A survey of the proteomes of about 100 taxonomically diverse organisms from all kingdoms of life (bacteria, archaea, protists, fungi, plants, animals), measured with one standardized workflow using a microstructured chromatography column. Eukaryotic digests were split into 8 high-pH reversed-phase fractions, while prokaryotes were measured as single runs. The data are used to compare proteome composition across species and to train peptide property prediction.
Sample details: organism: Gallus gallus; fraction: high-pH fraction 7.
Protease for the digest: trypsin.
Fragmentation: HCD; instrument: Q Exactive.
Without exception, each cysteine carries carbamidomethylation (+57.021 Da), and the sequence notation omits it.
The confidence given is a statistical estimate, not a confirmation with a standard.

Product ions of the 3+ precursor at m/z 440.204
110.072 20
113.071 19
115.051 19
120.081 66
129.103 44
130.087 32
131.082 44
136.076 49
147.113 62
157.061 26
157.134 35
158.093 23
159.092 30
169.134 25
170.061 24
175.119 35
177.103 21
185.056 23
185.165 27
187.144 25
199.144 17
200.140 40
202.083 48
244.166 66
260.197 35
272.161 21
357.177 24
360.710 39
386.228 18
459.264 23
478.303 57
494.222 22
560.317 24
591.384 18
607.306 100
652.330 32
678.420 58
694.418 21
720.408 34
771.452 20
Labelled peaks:
- 129.10: y1-H2O
- 130.09: y1-NH3
- 147.11: y1
- 244.17: y2
Rank 1: NGGSSESRPDSPK isolated at M+1
Confidence: doubtful, 30%
Also possible: IVCEDWFHGR (doubtful, 15%)
More than one peptide fits the precursor and some of the fragments.
Precursor neutral mass: 1317.590 Da (M+1 peak)